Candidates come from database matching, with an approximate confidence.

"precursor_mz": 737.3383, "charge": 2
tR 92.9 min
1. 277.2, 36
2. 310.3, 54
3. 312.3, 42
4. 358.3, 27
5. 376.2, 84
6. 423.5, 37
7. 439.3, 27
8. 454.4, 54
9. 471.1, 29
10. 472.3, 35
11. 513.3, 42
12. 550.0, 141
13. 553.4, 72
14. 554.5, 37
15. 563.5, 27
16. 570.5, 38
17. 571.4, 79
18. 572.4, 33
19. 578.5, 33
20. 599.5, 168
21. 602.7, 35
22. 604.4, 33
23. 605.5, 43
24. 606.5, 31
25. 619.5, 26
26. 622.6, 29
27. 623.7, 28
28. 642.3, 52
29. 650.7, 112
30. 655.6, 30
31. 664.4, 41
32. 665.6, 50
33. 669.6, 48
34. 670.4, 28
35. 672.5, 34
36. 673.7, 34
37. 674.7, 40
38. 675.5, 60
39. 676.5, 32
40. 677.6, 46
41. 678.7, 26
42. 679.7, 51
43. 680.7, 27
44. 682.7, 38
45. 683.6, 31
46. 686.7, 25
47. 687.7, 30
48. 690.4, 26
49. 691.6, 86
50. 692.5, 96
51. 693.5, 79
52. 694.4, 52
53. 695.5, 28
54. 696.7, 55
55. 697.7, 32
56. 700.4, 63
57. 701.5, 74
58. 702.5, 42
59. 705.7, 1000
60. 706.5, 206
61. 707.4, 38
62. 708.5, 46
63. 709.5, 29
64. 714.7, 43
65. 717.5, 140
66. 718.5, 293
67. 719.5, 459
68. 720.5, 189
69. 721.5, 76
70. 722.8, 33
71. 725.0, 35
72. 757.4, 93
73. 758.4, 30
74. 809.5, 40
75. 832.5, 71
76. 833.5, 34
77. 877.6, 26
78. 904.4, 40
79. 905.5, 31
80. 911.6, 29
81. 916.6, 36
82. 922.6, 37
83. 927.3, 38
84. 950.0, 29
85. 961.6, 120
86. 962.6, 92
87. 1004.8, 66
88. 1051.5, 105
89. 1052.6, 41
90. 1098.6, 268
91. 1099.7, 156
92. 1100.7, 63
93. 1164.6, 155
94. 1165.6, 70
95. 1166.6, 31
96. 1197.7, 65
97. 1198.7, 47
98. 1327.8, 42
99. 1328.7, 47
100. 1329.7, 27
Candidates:
* M(ox)EVHEDFFLYK (almost certain, 99%)
Modified residues: oxidation on M1; Elemental formula: C69H96N14O20S; Calculated mass: 1472.6646 Da; Mass error: -1.7 ppm; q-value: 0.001; Protein's organism: Homo sapiens; Precursor neutral mass: 1472.662 Da
Fragment assignments:
1098.6 y8+
599.5 y9++
1099.7 y8+ 13C
1164.6 b9+
550.0 y8++
717.5 y5+
961.6 y7+
1051.5 b8+
757.4 b6+
962.6 y7+ 13C
376.2 b3+
553.4 y4-NH3+
832.5 y6+
1165.6 b9+ 13C
1197.7 y9+
310.3 y2+
642.3 b5+
1198.7 y9+ 13C
1327.8 b10+
513.3 b4+
1052.6 b8+ 13C
904.4 b7+
570.5 y4+
423.5 y3+
277.2 b2+
833.5 y6+ 13C
758.4 b6+ 13C

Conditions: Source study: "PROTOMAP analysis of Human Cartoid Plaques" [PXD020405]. Source organism: Homo sapiens. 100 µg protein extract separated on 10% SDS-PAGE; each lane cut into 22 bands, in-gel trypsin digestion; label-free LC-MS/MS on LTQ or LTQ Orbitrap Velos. The sample: material: carotid atherosclerotic plaque tissue; clinical group: carotid atherosclerosis; method: SDS-PAGE in-gel tryptic digest, label-free LC-MS/MS; fraction: gel band 11. Enzyme: trypsin. For these spectra the fragmentation method was CID. The fragment scans are low resolution (about ±0.5 m/z).